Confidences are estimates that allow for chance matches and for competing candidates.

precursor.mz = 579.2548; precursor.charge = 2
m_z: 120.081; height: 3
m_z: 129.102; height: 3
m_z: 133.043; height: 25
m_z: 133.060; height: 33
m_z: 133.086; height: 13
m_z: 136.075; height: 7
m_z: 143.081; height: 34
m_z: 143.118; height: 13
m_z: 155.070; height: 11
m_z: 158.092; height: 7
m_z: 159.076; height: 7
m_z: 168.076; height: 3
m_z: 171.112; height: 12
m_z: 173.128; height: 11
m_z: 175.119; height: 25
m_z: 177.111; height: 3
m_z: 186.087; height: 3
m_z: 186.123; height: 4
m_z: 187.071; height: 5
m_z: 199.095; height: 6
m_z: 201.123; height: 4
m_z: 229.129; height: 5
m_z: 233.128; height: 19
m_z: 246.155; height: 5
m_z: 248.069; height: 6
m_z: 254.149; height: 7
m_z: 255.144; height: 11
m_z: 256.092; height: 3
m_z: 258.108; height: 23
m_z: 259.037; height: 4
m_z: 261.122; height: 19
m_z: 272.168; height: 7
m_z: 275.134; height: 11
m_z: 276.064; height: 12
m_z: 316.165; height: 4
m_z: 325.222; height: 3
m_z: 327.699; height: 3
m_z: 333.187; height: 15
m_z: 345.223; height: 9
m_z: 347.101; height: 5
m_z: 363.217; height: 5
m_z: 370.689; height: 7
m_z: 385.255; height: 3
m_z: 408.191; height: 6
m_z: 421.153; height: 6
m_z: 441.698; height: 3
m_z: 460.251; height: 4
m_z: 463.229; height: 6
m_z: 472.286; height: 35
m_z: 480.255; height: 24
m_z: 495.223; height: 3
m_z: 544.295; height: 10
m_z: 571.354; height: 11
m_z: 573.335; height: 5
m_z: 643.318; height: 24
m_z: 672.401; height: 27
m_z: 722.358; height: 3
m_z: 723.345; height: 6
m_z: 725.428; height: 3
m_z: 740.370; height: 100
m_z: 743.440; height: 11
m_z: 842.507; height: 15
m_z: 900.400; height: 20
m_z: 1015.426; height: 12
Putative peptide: AADC[Carbamidomethyl]PYFSAR
How sure: high, 99%
Other candidates: none in contention
Mods: carbamidomethylation on C4; Calculated mass: 1156.4971 Da; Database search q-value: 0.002; Precursor neutral mass: 1156.495 Da; Cleavage: one end was not made by the enzyme; Stretches of unproven order: none
Labelled peaks:
m_z: 120.081; height: 3; ion: Imm-F
m_z: 129.102; height: 3; ion: n/a
m_z: 133.043; height: 25; ion: Imm-C(cam)
m_z: 133.060; height: 33; ion: n/a
m_z: 133.086; height: 13; ion: n/a
m_z: 136.075; height: 7; ion: Imm-Y
m_z: 143.081; height: 34; ion: b(2)
m_z: 143.118; height: 13; ion: n/a
m_z: 155.070; height: 11; ion: n/a
m_z: 158.092; height: 7; ion: y(1)-NH3
m_z: 159.076; height: 7; ion: internal SA
m_z: 168.076; height: 3; ion: n/a
m_z: 171.112; height: 12; ion: n/a
m_z: 173.128; height: 11; ion: n/a
m_z: 175.119; height: 25; ion: y(1)
m_z: 177.111; height: 3; ion: n/a
m_z: 186.087; height: 3; ion: n/a
m_z: 186.123; height: 4; ion: n/a
m_z: 187.071; height: 5; ion: internal AD
m_z: 199.095; height: 6; ion: n/a
m_z: 201.123; height: 4; ion: n/a
m_z: 229.129; height: 5; ion: y(2)-NH3
m_z: 233.128; height: 19; ion: internal PY-CO
m_z: 246.155; height: 5; ion: y(2)
m_z: 248.069; height: 6; ion: internal DC[Carbamidomethyl]-CO
m_z: 254.149; height: 7; ion: n/a
m_z: 255.144; height: 11; ion: n/a
m_z: 256.092; height: 3; ion: n/a
m_z: 258.108; height: 23; ion: b(3)
m_z: 259.037; height: 4; ion: n/a
m_z: 261.122; height: 19; ion: internal PY
m_z: 272.168; height: 7; ion: n/a
m_z: 275.134; height: 11; ion: n/a
m_z: 276.064; height: 12; ion: internal DC[Carbamidomethyl]
m_z: 316.165; height: 4; ion: n/a
m_z: 325.222; height: 3; ion: n/a
m_z: 327.699; height: 3; ion: n/a
m_z: 333.187; height: 15; ion: y(3)
m_z: 345.223; height: 9; ion: n/a
m_z: 347.101; height: 5; ion: internal ADC[Carbamidomethyl]
m_z: 363.217; height: 5; ion: n/a
m_z: 370.689; height: 7; ion: y(6) 2+
m_z: 385.255; height: 3; ion: n/a
m_z: 408.191; height: 6; ion: internal PYF
m_z: 421.153; height: 6; ion: internal C[Carbamidomethyl]PY
m_z: 441.698; height: 3; ion: y(7)-H2O 2+
m_z: 460.251; height: 4; ion: n/a
m_z: 463.229; height: 6; ion: y(4)-NH3
m_z: 472.286; height: 35; ion: n/a
m_z: 480.255; height: 24; ion: y(4)
m_z: 495.223; height: 3; ion: internal PYFS
m_z: 544.295; height: 10; ion: n/a
m_z: 571.354; height: 11; ion: n/a
m_z: 573.335; height: 5; ion: n/a
m_z: 643.318; height: 24; ion: y(5)
m_z: 672.401; height: 27; ion: n/a
m_z: 722.358; height: 3; ion: y(6)-H2O
m_z: 723.345; height: 6; ion: y(6)-NH3
m_z: 725.428; height: 3; ion: n/a
m_z: 740.370; height: 100; ion: y(6)
m_z: 743.440; height: 11; ion: n/a
m_z: 842.507; height: 15; ion: n/a
m_z: 900.400; height: 20; ion: y(7)
m_z: 1015.426; height: 12; ion: y(8)

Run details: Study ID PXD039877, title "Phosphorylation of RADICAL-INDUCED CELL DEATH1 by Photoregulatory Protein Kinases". Taxon: Arabidopsis thaliana. The sample: material: recombinant GST-RCD1 protein; extract: TiO2 phosphopeptide enrichment. Proteins were proteolysed with trypsin. Acquired on Q Exactive HF with HCD.